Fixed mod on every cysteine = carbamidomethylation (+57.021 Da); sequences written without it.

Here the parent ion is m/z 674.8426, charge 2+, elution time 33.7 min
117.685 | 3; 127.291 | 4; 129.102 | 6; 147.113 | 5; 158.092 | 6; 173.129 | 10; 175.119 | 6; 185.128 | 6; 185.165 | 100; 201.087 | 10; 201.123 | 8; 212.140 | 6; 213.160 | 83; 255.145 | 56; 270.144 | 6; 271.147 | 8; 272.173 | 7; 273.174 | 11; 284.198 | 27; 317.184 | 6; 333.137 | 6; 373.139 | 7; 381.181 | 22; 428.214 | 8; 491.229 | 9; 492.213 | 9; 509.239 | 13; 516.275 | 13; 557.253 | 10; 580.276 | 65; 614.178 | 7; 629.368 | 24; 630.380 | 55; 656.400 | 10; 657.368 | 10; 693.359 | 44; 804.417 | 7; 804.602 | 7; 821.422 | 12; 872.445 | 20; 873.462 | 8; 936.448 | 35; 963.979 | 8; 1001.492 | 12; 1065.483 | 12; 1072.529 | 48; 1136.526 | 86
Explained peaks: 147.113 [y1 +K], 381.181 [y3 +M[Oxidation]S], 509.239 [y4 +Q], 580.276 [y5 +A], 693.359 [y6 +L], 821.422 [y7 +Q], 936.448 [y8 +D], 1065.483 [y9 +E], 1136.526 [y10 +A], 213.160 [b2 +VL], 284.198 [b3 +A], 129.102 [y1-H2O], 317.184 [y3-CH4SO], 491.229 [y4-H2O], 492.213 [y4-NH3], 516.275 [y5-CH4SO], 872.445 [y8-CH4SO], 1001.492 [y9-CH4SO], 1072.529 [y10-CH4SO], 185.165 [a2], 185.128 [internal LA], 201.087 [internal AE], 428.214 [internal DQLA]
Putative peptide: VLAEDQLAQM[Oxidation]SK [very high]
Formula: C56H97N15O21S | Calculated mass: 1347.6704 Da | Error: +0.2 ppm | Bonds covered: 9 of 11 | Protein match: Vacuolar-sorting protein SNF8 (SNF8, Q96H20) | Protein positions: 27-38 | Protein's organism: Homo sapiens | Stretches of unproven order: V1-L2, M10-S11

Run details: The sample material stems from Homo sapiens. Fragmentation was done with HCD.